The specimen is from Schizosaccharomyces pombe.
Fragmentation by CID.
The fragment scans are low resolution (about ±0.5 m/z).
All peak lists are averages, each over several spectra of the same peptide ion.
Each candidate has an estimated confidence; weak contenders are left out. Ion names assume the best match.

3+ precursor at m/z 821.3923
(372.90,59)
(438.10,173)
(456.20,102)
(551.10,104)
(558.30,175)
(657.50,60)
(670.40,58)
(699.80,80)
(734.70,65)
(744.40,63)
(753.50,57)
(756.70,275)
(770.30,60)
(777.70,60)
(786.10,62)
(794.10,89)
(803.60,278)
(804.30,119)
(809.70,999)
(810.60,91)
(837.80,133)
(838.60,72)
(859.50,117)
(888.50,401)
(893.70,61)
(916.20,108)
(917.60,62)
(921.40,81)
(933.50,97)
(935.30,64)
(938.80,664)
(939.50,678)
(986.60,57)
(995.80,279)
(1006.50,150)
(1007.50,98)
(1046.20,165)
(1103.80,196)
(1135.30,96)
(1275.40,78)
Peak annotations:
y6^2 372.90
b4-NH3 456.20
y4 558.30
y5 657.50
b6-NH3 670.40
y11^2 699.80
y6 744.40
y12^2 756.70
b7-H2O 770.30
y13^2 837.80
y7 859.50
y14^2 888.50
b8-H2O 933.50
y15^2 938.80
y16-H2O^2 986.60
y16^2 995.80
y8 1006.50
y8 isotope 1007.50
y17^2 1046.20
y18^2 1103.80
Best match: QQDTLTTYLNDYFDSVFVHR [almost certain]
Mods: none
Monoisotopic mass: 2461.1550 Da
Explained intensity: 49%
Taxon: Schizosaccharomyces pombe